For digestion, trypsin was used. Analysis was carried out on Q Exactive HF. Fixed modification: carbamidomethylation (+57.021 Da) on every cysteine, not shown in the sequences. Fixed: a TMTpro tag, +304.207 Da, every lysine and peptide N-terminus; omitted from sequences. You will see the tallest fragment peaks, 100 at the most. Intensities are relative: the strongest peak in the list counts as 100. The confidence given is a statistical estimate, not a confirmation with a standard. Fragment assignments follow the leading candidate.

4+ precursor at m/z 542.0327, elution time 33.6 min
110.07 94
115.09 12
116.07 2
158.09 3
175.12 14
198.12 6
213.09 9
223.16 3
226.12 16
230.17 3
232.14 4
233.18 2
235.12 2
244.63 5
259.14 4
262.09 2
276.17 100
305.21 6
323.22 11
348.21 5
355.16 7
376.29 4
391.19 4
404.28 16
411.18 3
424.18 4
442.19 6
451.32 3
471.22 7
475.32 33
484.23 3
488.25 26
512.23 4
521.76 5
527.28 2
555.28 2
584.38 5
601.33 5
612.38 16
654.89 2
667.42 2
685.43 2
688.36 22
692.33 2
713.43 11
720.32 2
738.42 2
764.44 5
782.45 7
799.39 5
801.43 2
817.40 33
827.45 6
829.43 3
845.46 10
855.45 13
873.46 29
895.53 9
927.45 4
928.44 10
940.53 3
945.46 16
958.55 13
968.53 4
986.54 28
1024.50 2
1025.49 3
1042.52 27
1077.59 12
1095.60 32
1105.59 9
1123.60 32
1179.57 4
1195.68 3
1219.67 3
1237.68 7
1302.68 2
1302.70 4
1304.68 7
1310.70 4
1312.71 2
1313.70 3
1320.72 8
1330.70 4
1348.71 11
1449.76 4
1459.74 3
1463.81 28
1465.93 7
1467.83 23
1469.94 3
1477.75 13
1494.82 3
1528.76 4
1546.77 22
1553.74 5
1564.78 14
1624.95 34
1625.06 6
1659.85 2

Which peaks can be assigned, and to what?
276.17	y2
110.07	imm H
475.32	b2
817.40	y7
1123.60	b7
1095.60	a7
873.46	b5
986.54	b6
1042.52	y9
488.25	y4
1546.77	b11-H2O
688.36	y6
404.28	b1
226.12	int PQ
945.46	y8
612.38	b3
175.12	y1
1564.78	b11
958.55	a6
855.45	b5-H2O
1477.75	b10
713.43	b4
1348.71	b9
845.46	a5
928.44	y8-NH3
1105.59	b7-H2O
213.09	int PD
1320.72	a9
355.16	int PQE
471.22	y4-NH3
442.19	int PQES
305.21	cleaved tag
198.12	int PQ-CO
601.33	y5
584.38	a3
244.63	y4²⁺
1553.74	y13
799.39	y7-H2O
348.21	b4-H2O²⁺
521.76	y9²⁺
968.53	b6-H2O
1179.57	y10
259.14	y2-NH3
391.19	y3
1449.76	a10
376.29	a1
1330.70	b9-H2O
927.45	y8-H2O
512.23	int HTCL
158.09	y1-NH3
1459.74	b10-H2O
1025.49	y9-NH3
411.18	int CLH
1659.85	b12-H2O
262.09	int TC
555.28	int PQESL
685.43	a4
1024.50	y9-H2O
235.12	int HP

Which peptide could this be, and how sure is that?
VAHTCLHPQESLPDTR, very high

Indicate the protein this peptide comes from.
Cyclin-T1 (Ccnt1, A0ABK0LWR1), residues 107 to 122.